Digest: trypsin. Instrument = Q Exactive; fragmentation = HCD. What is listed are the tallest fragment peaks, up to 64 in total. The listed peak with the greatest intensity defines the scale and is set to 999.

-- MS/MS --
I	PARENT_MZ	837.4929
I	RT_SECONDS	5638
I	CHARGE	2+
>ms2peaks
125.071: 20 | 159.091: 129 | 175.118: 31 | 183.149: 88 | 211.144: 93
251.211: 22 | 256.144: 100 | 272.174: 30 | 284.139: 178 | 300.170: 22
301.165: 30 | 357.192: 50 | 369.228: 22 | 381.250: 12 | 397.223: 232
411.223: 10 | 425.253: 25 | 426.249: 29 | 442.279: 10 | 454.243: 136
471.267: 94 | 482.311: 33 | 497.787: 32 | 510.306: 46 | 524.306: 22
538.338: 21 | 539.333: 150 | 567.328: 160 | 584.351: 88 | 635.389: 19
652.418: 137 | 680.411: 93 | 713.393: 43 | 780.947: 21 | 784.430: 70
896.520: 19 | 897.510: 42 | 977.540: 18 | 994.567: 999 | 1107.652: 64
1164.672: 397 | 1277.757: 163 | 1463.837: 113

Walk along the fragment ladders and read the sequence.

The precursor ion at m/z 837.4929 carries charge 2+, so its neutral mass is 1672.971 Da.

y series read C-terminus first; origin at water plus a proton (19.018):
y1 175.118: +156.100 = R
y? 471.267: +296.149 = a gap that this step does not resolve
y? 584.351: +113.084 = L/I
y? 713.393: +129.042 = E
y? 784.430: +71.037 = A
y? 897.510: +113.080 = L/I
y? 994.567: +97.057 = P
y? 1107.652: +113.085 = L/I
y? 1164.672: +57.020 = G
y? 1277.757: +113.085 = L/I
y? 1463.837: +186.080 = W
Step from the last y ion to MH+: 210.14 = a gap consistent with L/I + P

b series, read from the N-terminus, beginning at a proton (1.007):
b2 211.144: +210.137 = a gap consistent with L/I + P
b3 397.223: +186.079 = W
b4 510.306: +113.083 = L/I
b5 567.328: +57.022 = G
b6 680.411: +113.083 = L/I

That gives (210.137 Da)WLGLPLAEL(296.149 Da)R; these steps do not settle the rest. Read L as L or I.

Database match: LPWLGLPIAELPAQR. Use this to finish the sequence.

The gap of 210.137 is LP, calculated 210.137.
The gap of 296.149 is PAQ, calculated 296.148.
Its calculated mass is 1672.966 Da, and the precursor gives 1672.971.

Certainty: 99%
Annotated peaks:
994.567: y9
1164.672: y11
397.223: b3
284.139: internal PW
1277.757: y12
567.328: b5
539.333: a5
652.418: a6
454.243: y4-NH3
159.091: W immonium
1463.837: y13
256.144: internal PW-CO
471.267: y4
680.411: b6
211.144: b2
584.351: y5
183.149: a2
784.430: y7
1107.652: y10
357.192: y3-NH3
510.306: b4
713.393: y6
897.510: y8
482.311: a4
497.787: y9^2+
175.118: y1
272.174: internal WL-CO
369.228: a3
300.170: internal WL
524.306: internal PIAEL
780.947: y14^2+
977.540: y9-NH3
381.250: internal LGLP
411.223: internal PIAE